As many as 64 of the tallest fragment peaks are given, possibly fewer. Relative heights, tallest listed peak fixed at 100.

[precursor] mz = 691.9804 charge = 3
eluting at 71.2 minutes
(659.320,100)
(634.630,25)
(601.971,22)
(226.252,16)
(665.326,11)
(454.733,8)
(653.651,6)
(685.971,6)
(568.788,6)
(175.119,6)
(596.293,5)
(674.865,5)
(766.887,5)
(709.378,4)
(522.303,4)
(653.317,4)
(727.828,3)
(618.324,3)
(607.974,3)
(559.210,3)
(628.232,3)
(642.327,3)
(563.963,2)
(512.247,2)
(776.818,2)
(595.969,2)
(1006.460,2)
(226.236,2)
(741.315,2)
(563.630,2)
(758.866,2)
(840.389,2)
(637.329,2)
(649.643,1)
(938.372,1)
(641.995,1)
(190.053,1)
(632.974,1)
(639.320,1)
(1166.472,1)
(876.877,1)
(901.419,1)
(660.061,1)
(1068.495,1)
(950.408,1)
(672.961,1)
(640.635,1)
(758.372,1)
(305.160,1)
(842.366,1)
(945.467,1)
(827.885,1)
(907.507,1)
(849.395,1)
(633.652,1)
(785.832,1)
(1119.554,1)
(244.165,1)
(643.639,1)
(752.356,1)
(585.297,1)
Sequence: GDDRDS[+79.9663]LVIDRDDTVFR
Probability correct: 99%
Modified residues: phosphorylation on S6 | Elemental formula: C82H133N26O35P | Precursor error: +1.4 ppm | Bonds covered: 12 of 16
Annotation:
175.119,y1+
305.160,y2-NH3+
454.733,y7++
512.247,y8++
522.303,y4+
559.210,b5+
568.788,y9++
618.324,y10++
628.232,b6-H3PO4+
634.630,y15+++
637.329,y5+
659.320,prec-H3PO4+++
674.865,y11++
685.971,prec-H2O+++
709.378,y12-H3PO4++
727.828,b13-H3PO4++
741.315,b7-H3PO4+
752.356,y6+
766.887,y13-H3PO4++
776.818,b13++
827.885,b15-H3PO4++
840.389,b8-H3PO4+
876.877,b15++
901.419,b16-H3PO4++
950.408,b16++
1006.460,y8-NH3+
1068.495,b10-H3PO4+
1166.472,b10+

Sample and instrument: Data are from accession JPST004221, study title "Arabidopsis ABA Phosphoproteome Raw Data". This one is from Arabidopsis thaliana. The sample: strain: Col-0; genotype: wild type; material: root; treatment: abscisic acid (ABA); dose: 50 µM; time: 0 min; extract: phosphopeptide enrichment (HAMMOC). Digestion: trypsin. Acquisition: HCD on Q Exactive.